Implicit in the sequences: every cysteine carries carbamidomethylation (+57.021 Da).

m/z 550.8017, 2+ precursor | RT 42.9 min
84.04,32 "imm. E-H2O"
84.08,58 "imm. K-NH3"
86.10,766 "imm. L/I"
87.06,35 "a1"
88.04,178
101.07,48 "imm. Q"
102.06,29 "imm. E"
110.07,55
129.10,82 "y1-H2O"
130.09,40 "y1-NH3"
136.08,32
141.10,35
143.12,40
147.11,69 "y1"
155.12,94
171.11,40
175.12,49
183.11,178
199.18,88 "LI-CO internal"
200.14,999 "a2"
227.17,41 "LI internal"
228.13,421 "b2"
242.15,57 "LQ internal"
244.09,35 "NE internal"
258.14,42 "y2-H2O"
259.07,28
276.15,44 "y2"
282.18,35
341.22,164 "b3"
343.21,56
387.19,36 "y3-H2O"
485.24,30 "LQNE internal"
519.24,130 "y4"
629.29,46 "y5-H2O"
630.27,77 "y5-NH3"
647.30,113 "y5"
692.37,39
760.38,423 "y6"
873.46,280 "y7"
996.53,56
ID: NLILQNEEK (confidence 0.99)
Theoretical neutral mass: 1099.5873 Da | Mass error: +1.4 ppm | Bonds covered: 6 of 8 | From protein: Envoplakin a (evpla, A0A671YGU6) | Position in protein: 858-866 | Species: Sparus aurata

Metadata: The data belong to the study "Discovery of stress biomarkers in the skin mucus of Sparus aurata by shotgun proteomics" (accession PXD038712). organism=Sparus aurata. Experimental condition: material: skin mucus; treatment: hypoxia. Proteolytic enzyme: trypsin. Analysis was carried out on Q Exactive.